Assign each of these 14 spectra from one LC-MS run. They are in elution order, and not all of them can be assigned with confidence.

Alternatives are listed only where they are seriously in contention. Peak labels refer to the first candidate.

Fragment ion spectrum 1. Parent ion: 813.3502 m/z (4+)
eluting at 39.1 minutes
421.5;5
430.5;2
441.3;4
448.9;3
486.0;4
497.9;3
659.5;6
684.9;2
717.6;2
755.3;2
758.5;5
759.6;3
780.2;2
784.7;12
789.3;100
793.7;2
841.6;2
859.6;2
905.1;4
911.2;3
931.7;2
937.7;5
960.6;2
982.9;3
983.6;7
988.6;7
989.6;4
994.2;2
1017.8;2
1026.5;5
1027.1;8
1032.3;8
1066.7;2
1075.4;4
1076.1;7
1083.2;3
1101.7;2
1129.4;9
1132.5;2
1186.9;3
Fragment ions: y3 +HER = 441.3, y7++ = 497.9, y18++ = 1075.4, b5 = 659.5, b6 +V = 758.5, b7 +T = 859.6, b8 +E = 988.6, b9 +L = 1101.7, b20++ = 1129.4, b21++ +D = 1186.9, y7-H3PO4++ = 448.9, y15-H3PO4++ = 911.2, y19-H3PO4++ = 1083.2, parent-H3PO4++++ = 789.3, b6 isotope = 759.6, b8 isotope = 989.6
Plausible peptides:
1) [TMT6plex]-VGGSEVTELSGSGHDSSYYDDRS[Phospho]DHER - 55%
2) [TMT6plex]-VGGSEVTELSGSGHDS[Phospho]SYYDDRSDHER - 10%
3) [TMT6plex]-VGGSEVTELSGS[Phospho]GHDSSYYDDRSDHER - 10%
4) [TMT6plex]-VGGSEVTELSGSGHDSS[Phospho]YYDDRSDHER - 10%
Protein: Bromodomain-containing protein 9 (BRD9, Q9H8M2); Taxon: Homo sapiens

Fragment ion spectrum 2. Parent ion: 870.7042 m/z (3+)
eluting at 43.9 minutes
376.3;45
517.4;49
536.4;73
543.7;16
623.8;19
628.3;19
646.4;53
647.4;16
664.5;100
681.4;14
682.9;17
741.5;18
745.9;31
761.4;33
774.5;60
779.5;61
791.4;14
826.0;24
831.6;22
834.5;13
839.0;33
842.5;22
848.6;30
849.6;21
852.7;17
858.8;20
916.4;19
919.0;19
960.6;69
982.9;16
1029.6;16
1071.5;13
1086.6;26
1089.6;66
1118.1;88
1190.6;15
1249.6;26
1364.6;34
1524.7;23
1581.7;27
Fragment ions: y1 +K[TMT6plex] = 376.3, y2 +C[Carbamidomethyl] = 536.4, y3 +Q = 664.5, y4 +D = 779.5, y6 +YS = 1029.6, y7 +G = 1086.6, y7++ = 543.7, y8++ +C[Carbamidomethyl] = 623.8, y9++ +D = 681.4, y10++ +C[Carbamidomethyl] = 761.4, y11++ +E = 826.0, y13++ +GE = 919.0, y14++ +Q = 982.9, b3 +[TMT6plex]-GMV = 517.4, b4 +E = 646.4, b5 +Q = 774.5, b6 +G = 831.6, b7 +E = 960.6, b8 +E = 1089.6, b9 +C[Carbamidomethyl] = 1249.6, b10 +D = 1364.6, b10++ = 682.9, b11 +C[Carbamidomethyl] = 1524.7, b12 +G = 1581.7, b12++ = 791.4, b14++ +YS = 916.4, b17++ +DQC[Carbamidomethyl] = 1118.1, b4-H2O = 628.3
Plausible peptides:
1) [TMT6plex]-GMVEQGEEC[Carbamidomethyl]DC[Carbamidomethyl]GYSDQC[Carbamidomethyl]K[TMT6plex] - 99%
Mass error: -0.0 ppm; Cleavages seen: 14 of 17; Protein: Disintegrin and metalloproteinase domain-containing protein 10 (ADAM10, O14672); Taxon: Homo sapiens; Peptide ends: one end was not made by the enzyme

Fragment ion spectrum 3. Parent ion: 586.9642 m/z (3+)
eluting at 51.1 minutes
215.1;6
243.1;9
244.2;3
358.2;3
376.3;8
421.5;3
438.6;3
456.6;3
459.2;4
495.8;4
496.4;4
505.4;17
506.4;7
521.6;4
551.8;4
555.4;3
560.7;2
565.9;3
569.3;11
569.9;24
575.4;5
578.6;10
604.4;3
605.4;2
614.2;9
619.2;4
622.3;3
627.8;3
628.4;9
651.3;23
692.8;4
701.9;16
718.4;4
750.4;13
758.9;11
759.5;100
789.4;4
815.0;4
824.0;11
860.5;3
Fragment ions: y1 +K[TMT6plex] = 376.3, y2 +E = 505.4, y3 +V = 604.4, y6++ +DRD = 495.8, y8++ +YF = 651.3, y10++ +DT = 758.9, b2 +LE = 243.1, b3 +D = 358.2, b4 +T = 459.2, b5 +Y = 622.3, b9++ = 578.6, b10++ +V = 627.8, a2 = 215.1, y7++ or b9-H2O++ = 569.3, y2 isotope = 506.4
Plausible peptides:
1) LEDTYFDRDVEK[TMT6plex] - 99%
Mass error: +1.9 ppm; Cleavages seen: 8 of 11; Protein: Hydroxymethylglutaryl-CoA synthase, cytoplasmic (HMGCS1, Q01581); Taxon: Homo sapiens

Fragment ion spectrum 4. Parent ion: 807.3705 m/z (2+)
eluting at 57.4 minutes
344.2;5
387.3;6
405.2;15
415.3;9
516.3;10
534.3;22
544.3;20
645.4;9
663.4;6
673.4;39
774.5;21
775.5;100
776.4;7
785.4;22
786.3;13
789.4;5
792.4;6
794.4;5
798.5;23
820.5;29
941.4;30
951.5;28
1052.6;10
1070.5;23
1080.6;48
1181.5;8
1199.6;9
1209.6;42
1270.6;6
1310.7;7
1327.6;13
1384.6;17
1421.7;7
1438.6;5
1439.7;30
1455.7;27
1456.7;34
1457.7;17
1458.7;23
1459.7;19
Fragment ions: y3 +TER = 405.2, y4 +E = 534.3, y5 +E = 663.4, y6 +M = 794.4, y7 +F = 941.4, y8 +Q[Deamidated] = 1070.5, y9 +E = 1199.6, y10 +A = 1270.6, y11 +G = 1327.6, b2 +[TMT6plex]-GG = 344.2, b3 +A = 415.3, b4 +E = 544.3, b5 +Q[Deamidated] = 673.4, b6 +F = 820.5, b7 +M = 951.5, b8 +E = 1080.6, b9 +E = 1209.6, b10 +T = 1310.7, b11 +E = 1439.7, y9-H2O = 1181.5, b11-H2O = 1421.7, a5 = 645.4, a6 = 792.4, a8 = 1052.6, a4 or y4-H2O = 516.3, parent-H2O++ = 798.5
Plausible peptides:
1) [TMT6plex]-GGAEQ[Deamidated]FMEETER - 99%
Mass error: +1.4 ppm; Cleavages seen: 11 of 11; Protein: T-complex protein 1 subunit eta (CCT7, Q99832); Taxon: Homo sapiens

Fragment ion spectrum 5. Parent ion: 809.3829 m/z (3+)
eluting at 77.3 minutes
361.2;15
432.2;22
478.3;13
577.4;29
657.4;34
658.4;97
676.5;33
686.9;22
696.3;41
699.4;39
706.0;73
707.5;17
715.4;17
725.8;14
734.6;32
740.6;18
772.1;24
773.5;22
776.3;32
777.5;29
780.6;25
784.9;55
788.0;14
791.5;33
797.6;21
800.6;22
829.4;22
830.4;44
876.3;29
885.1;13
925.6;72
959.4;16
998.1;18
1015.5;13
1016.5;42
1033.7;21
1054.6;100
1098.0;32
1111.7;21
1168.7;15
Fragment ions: y3 +EGR = 361.2, y4 +A = 432.2, y6 +PQ[Deamidated] = 658.4, y7 +D = 773.5, y8 +G = 830.4, y9 +E = 959.4, y10 +G = 1016.5, y14++ = 686.9, b4 = 699.4, b6 +LL = 925.6, b7 +E = 1054.6, b8 +G = 1111.7, b9 +G = 1168.7, b11++ +NQ = 706.0, b12++ +G = 734.6, b15++ +EGD = 885.1, b17++ +PQ[Deamidated] = 998.1, b18++ +A = 1033.7, b19++ +E = 1098.0
Plausible peptides:
1) [TMT6plex]-DPQELLEGGNQGEGDPQ[Deamidated]AEGR - 95%
Mass error: +3.0 ppm; Cleavages seen: 13 of 20; Protein: Protein phosphatase 1F (PPM1F, P49593); Taxon: Homo sapiens

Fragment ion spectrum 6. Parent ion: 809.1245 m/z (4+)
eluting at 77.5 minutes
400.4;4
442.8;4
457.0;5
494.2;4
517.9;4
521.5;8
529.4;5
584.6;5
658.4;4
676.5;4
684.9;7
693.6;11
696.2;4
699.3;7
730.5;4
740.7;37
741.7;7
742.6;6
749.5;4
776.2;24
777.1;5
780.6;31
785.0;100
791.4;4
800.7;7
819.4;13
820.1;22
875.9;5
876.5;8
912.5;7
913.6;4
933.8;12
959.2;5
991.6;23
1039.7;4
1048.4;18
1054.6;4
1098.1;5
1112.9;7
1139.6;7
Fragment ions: y6 = 749.5, y13++ = 740.7, y14++ +A = 776.2, y15++ +S = 819.4, y16++ +L = 875.9, y17++ +D = 933.8, b3 +[TMT6plex]-ALD = 529.4, b5 +SN = 730.5, b8 +S[Phospho]LE = 1139.6, b7-H3PO4 = 912.5, b11-H3PO4++ or y19-NH3+++ = 693.6, y19++ or b18-H3PO4++ = 1048.4, parent-H3PO4++++ = 785.0, b7-H3PO4 isotope = 913.6
Plausible peptides:
1) [TMT6plex]-ALDSNS[Phospho]LENDDLSAPGREPGHFNPESR - 50%
2) [TMT6plex]-ALDS[Phospho]NSLENDDLSAPGREPGHFNPESR - 35%
Protein: Leucine-rich repeat flightless-interacting protein 1 (LRRFIP1, Q32MZ4); Taxon: Homo sapiens

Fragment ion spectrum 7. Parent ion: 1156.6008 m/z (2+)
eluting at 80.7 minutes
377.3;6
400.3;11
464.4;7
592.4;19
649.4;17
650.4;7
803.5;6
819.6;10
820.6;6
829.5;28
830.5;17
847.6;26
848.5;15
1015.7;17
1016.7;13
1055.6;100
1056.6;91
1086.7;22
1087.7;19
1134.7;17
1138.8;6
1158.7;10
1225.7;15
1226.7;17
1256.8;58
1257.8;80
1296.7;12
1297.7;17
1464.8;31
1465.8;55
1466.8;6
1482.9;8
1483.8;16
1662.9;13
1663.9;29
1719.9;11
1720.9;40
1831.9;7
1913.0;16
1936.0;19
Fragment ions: y4 = 400.3, y11 = 1055.6, y13 +AV = 1225.7, y14 +A = 1296.7, y16 +PA = 1464.8, y18 +PT = 1662.9, y19 +G = 1719.9, b1 +[TMT6plex]-F = 377.3, b2 +S = 464.4, b3 +Q = 592.4, b4 +G = 649.4, b6 +PT = 847.6, b8 +PA = 1015.7, b9 +A = 1086.7, b11 +AV = 1256.8, b13 +PE = 1482.9, b13-NH3 = 1465.8, a6 = 819.6, y9 or b6-H2O = 829.5, b4 isotope = 650.4, b6 isotope = 848.5, b8 isotope = 1016.7, b9 isotope = 1087.7, b13-NH3 isotope = 1466.8
Plausible peptides:
1) [TMT6plex]-FSQGPTPAAAVPEGTAAEGAPR selected as M+1 - 85%
Cleavages seen: 10 of 21; Protein: tRNA-dihydrouridine(47) synthase [NAD(P)(+)]-like (DUS3L, Q96G46); Taxon: Homo sapiens

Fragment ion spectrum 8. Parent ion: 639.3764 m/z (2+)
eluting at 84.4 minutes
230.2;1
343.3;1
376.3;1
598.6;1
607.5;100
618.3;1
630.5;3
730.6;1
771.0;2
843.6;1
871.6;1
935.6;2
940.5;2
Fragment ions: y1 +K[TMT6plex] = 376.3, b5 = 730.6, parent-H2O++ = 630.5
Plausible peptides:
1) [TMT6plex]-INTTADGK[TMT6plex] - 50%
2) [TMT6plex]-LGSATALM[Oxidation]IR - 20%
3) [TMT6plex]-LTESNQK[TMT6plex] - 10%

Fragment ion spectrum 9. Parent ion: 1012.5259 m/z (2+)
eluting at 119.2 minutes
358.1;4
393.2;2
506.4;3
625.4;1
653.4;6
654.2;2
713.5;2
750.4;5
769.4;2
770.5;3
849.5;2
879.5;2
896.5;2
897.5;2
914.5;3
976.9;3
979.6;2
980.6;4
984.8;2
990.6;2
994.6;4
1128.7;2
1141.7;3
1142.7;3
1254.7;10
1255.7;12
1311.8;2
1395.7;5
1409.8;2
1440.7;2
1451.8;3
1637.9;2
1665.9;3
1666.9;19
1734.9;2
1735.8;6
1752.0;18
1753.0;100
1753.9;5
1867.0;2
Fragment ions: y6 = 769.4, y11 = 1311.8, y12 +E = 1440.7, y14 +PE = 1666.9, b4 = 713.5, b6 +SN = 914.5, b8 +LN[Deamidated] = 1142.7, b9 +L = 1255.7, b11 +PV = 1451.8, b12 +W = 1637.9, b13 +D = 1753.0, y8-H2O = 979.6, y8-NH3 = 980.6, b6-H2O = 896.5, b6-NH3 = 897.5, b13-H2O = 1734.9, b13-NH3 = 1735.8, b13 isotope = 1753.9
Plausible peptides:
1) [TMT6plex]-QPEESNLN[Deamidated]LPVWDPR - 85%
Mass error: +7.8 ppm; Cleavages seen: 9 of 14; Protein: Poly(A) polymerase gamma (PAPOLG, Q9BWT3); Taxon: Homo sapiens

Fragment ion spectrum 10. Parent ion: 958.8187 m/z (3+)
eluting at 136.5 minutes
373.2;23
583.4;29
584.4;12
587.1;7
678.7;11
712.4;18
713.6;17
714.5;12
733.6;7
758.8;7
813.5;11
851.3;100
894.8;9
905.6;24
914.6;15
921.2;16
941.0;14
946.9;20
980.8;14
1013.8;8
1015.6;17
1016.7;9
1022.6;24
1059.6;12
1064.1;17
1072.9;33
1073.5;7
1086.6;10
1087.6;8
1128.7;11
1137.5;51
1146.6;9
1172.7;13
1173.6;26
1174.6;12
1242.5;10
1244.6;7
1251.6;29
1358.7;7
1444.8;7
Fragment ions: y9 = 1086.6, y10 +S = 1173.6, y13 +SSP = 1444.8, b10 = 1358.7, b14++ = 851.3, b21++ = 1244.6, y9 isotope = 1087.6, y10 isotope = 1174.6
Plausible peptides:
1) [TMT6plex]-ASSTQWNTPRASSPSRSTQLDNPR selected as M+1 - 30%
2) [TMT6plex]-LGAGEEAGVESWTLARNVGEDELSR - 20%

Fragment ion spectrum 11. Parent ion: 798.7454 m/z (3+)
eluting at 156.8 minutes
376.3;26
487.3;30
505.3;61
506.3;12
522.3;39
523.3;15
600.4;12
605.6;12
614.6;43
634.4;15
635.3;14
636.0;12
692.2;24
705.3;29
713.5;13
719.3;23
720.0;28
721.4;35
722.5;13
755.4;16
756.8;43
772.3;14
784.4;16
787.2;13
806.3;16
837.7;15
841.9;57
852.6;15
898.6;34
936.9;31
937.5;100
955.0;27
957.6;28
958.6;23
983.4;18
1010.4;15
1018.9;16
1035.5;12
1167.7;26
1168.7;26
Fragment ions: y1 +K[TMT6plex] = 376.3, y2 +E = 505.3, y3 +E = 634.4, y4 +S = 721.4, y8++ = 614.6, y10++ +PL = 719.3, y15++ = 936.9, y17++ +PV = 1035.5, b6 = 522.3, b11 = 957.6, b13 +PL = 1167.7, b17++ = 837.7, y2-H2O = 487.3, b9-H2O or y11++ = 755.4, y2 isotope = 506.3, b6 isotope = 523.3, y4 isotope = 722.5
Plausible peptides:
1) GPGNPVPGPLAPLPDYMSEEK[TMT6plex] - 99%
Mass error: +0.2 ppm; Cleavages seen: 8 of 20; Protein: Pre-mRNA-processing-splicing factor 8 (PRPF8, Q6P2Q9); Taxon: Homo sapiens

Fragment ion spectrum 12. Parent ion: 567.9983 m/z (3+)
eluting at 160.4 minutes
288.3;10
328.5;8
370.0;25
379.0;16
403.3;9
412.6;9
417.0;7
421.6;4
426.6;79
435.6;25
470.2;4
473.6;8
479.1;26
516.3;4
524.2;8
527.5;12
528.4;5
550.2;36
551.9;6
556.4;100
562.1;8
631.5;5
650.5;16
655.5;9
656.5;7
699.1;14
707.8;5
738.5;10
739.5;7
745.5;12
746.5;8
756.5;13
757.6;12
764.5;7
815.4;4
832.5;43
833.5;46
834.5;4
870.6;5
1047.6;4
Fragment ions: y2 +LR = 288.3, y3 +D = 403.3, y4 +L = 516.3, y6 +DN = 745.5, y7 +S = 832.5, y7++ = 417.0, y8++ +I = 473.6, b4 = 655.5, b5 +T = 756.5, b5++ = 379.0, b6++ +I = 435.6, b7++ +S = 479.1, y7-NH3 = 815.4, b5-H2O = 738.5, b6-H2O++ = 426.6, b3 or b8-H2O++ = 527.5
Plausible peptides:
1) [TMT6plex]-LAIQTISDNLDLR selected as M+1 - 80%
2) [TMT6plex]-LAIQTISDN[Deamidated]LDLR - 15%
Protein: Poly(A) polymerase gamma (PAPOLG, Q9BWT3); Taxon: Homo sapiens

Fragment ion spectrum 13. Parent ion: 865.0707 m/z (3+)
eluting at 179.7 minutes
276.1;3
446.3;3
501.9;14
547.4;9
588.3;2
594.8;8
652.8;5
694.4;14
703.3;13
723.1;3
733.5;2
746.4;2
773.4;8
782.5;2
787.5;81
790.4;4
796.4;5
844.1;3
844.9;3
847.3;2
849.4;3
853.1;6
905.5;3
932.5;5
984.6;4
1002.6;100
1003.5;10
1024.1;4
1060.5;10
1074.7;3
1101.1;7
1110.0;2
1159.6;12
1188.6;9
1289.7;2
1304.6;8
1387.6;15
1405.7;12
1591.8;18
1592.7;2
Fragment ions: y2 +TR = 276.1, y4 +AV = 446.3, y5 +T = 547.4, y6 +W = 733.5, y7 +G = 790.4, y8 +D = 905.5, y9 +P = 1002.6, y9++ = 501.9, y10 +W = 1188.6, y10++ = 594.8, y11 +T = 1289.7, b5 = 746.4, b6 +W = 932.5, b7 +Q = 1060.5, b8++ +D = 588.3, b9 +E = 1304.6, b9++ = 652.8, b10 +T = 1405.7, b10++ = 703.3, b11 +W = 1591.8, b11++ = 796.4, b15++ = 1024.1, b16++ +T = 1074.7, b17++ +A = 1110.0, b18++ +V = 1159.6, y7-NH3 = 773.4, y9-H2O = 984.6, b10-H2O = 1387.6, b10-H2O++ = 694.4, b11-H2O++ = 787.5, b17-H2O++ = 1101.1, y9 isotope = 1003.5, b11 isotope = 1592.7
Plausible peptides:
1) [TMT6plex]-IC[Carbamidomethyl]EGGWQDETWPDGWTAVTR - 99%
Mass error: -0.1 ppm; Cleavages seen: 14 of 19; Protein: Methionine aminopeptidase 1 (METAP1, P53582); Taxon: Homo sapiens; Peptide ends: one end was not made by the enzyme

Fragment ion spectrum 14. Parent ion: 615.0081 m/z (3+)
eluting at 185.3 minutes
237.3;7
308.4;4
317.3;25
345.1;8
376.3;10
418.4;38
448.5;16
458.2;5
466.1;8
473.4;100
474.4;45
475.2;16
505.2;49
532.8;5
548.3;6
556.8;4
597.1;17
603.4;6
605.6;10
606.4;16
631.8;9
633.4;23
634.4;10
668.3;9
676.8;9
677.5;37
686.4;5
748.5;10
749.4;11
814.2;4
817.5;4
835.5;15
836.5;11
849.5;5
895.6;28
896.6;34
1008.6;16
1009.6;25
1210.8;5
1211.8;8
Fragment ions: y1 +K[TMT6plex] = 376.3, y2 +P = 473.4, y2++ = 237.3, y3 +C[Carbamidomethyl] = 633.4, y3++ = 317.3, y5 +N[Deamidated]S = 835.5, y5++ = 418.4, y7++ +FL = 548.3, b4 = 748.5, b5 +F = 895.6, b5++ = 448.5, b6 +L = 1008.6, b6++ = 505.2, b8 +N[Deamidated]S = 1210.8, y5-H2O = 817.5, b8-H2O++ = 597.1, y3 isotope = 634.4
Plausible peptides:
1) [TMT6plex]-YIELFLN[Deamidated]SC[Carbamidomethyl]PK[TMT6plex] - 98%
Mass error: +1.2 ppm; Cleavages seen: 6 of 10; Protein: G-rich sequence factor 1 (GRSF1, Q12849); Taxon: Homo sapiens

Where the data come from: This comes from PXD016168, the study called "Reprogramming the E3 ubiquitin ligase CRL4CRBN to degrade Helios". Sample source (organism): Homo sapiens. Recorded for this sample: run type: fraction series; strain: Jurkat; material: cells; health: T-cell acute lymphoblastic leukemia cell line; time: 4 hours; tmt channels: vehicle (DMSO) x3, ALV1 1 µM, ALV2 1 µM; fraction: 23. Peptides were produced with trypsin as the protease. Fragment spectra were generated by CID and measured on Orbitrap Fusion Lumos. Fragment tolerance: 0.5 m/z.